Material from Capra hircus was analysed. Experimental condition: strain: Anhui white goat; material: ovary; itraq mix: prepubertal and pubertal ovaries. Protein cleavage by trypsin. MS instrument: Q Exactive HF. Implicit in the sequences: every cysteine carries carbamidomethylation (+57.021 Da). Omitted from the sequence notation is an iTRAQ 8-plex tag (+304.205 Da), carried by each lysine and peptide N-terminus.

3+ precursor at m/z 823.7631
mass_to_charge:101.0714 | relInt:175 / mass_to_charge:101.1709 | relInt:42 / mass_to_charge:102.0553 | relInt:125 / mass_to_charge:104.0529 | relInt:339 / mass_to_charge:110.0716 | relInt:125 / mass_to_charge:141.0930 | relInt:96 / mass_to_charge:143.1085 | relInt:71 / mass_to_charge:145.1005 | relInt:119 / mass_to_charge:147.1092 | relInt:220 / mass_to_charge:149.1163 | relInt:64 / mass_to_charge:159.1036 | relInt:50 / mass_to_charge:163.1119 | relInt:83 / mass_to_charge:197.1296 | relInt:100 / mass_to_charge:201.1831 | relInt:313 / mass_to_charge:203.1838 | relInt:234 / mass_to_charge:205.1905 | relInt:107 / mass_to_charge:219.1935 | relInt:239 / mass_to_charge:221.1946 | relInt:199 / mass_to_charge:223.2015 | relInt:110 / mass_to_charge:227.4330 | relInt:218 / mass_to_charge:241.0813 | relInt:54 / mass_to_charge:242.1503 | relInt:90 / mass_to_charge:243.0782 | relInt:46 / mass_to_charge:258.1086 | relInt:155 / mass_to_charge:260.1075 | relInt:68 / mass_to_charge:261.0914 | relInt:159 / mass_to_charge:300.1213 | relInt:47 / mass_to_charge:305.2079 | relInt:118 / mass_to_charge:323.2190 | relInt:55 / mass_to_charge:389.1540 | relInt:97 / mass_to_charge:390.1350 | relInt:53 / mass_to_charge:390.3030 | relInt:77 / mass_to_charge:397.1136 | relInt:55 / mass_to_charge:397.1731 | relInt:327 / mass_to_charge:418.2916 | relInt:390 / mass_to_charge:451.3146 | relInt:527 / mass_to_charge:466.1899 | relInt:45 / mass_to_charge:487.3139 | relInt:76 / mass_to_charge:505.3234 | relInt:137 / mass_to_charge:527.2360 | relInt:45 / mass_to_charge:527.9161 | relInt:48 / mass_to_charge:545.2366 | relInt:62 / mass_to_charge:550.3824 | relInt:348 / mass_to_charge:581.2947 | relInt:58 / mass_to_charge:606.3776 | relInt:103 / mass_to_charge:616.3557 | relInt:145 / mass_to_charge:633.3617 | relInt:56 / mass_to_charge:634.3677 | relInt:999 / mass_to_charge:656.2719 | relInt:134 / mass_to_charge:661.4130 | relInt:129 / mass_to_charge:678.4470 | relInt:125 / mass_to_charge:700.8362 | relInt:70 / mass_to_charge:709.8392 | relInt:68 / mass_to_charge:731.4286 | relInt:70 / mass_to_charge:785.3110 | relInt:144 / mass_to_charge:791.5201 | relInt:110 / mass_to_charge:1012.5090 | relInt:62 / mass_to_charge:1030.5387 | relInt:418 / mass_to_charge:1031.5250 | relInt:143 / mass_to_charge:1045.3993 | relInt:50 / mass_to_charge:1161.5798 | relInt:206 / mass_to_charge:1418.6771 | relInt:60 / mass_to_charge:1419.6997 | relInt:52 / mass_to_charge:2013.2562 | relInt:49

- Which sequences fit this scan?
  LSEPPSDMQEMELQVK
Certainty: 99%
Also possible: none in contention

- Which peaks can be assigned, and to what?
  m/z 451.3146: y1 +K
m/z 550.3824: y2 +V
m/z 678.4470: y3 +Q
m/z 791.5201: y4 +L
m/z 418.2916: b1 +L
m/z 505.3234: b2 +S
m/z 634.3677: b3 +E
m/z 731.4286: b4 +P
m/z 1030.5387: b7 +PSD
m/z 1161.5798: b8 +M
m/z 1418.6771: b10 +QE
m/z 661.4130: y3-NH3
m/z 487.3139: b2-H2O
m/z 616.3557: b3-H2O
m/z 1012.5090: b7-H2O
m/z 390.3030: a1
m/z 606.3776: a3
m/z 242.1503: internal LQ
m/z 243.0782: internal EM-H2O
m/z 258.1086: internal QE
m/z 261.0914: internal EM
m/z 656.2719: internal PPSDMQ
m/z 101.0714: immonium Q
m/z 102.0553: immonium E
m/z 104.0529: immonium M

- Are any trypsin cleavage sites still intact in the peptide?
  There are none.